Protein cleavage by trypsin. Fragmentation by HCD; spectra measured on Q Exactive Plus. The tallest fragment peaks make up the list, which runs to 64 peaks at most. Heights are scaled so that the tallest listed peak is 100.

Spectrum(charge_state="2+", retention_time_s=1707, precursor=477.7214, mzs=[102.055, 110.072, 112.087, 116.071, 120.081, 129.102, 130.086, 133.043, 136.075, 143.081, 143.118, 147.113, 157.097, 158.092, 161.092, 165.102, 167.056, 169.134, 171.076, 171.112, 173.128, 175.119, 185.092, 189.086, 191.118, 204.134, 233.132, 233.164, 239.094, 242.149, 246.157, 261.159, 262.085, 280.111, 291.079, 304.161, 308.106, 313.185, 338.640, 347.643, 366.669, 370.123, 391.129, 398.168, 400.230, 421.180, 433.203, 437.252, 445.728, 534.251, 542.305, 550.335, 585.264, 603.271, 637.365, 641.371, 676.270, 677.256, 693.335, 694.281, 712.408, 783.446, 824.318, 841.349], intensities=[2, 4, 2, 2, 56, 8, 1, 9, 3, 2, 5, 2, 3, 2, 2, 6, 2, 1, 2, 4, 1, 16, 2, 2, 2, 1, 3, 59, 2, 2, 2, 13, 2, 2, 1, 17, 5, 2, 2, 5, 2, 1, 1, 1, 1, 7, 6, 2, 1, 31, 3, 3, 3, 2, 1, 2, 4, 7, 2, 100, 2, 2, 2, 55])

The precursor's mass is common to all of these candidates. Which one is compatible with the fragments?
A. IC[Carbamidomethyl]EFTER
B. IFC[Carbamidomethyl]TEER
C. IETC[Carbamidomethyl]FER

Choose B, IFC[Carbamidomethyl]TEER. b and y ions matched in the spectrum: 4 for A, 9 for B and 4 for C.

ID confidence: firm
Fragment annotation: 694.281 y5, 233.164 a2, 120.081 immonium F, 841.349 y6, 534.251 y4, 304.161 y2, 175.119 y1, 261.159 b2, 133.043 immonium C(cam), 421.180 y6^2+, 677.256 y5-NH3, 433.203 y3, 347.643 y5^2+, 308.106 int. FC[Carbamidomethyl], 676.270 y5-H2O, 158.092 y1-NH3, 338.640 y5-H2O^2+, 112.087 immonium R-NH3, 824.318 y6-NH3, 102.055 immonium E, 280.111 int. FC[Carbamidomethyl]-CO, 262.085 int. C[Carbamidomethyl]T, 391.129 int. C[Carbamidomethyl]TE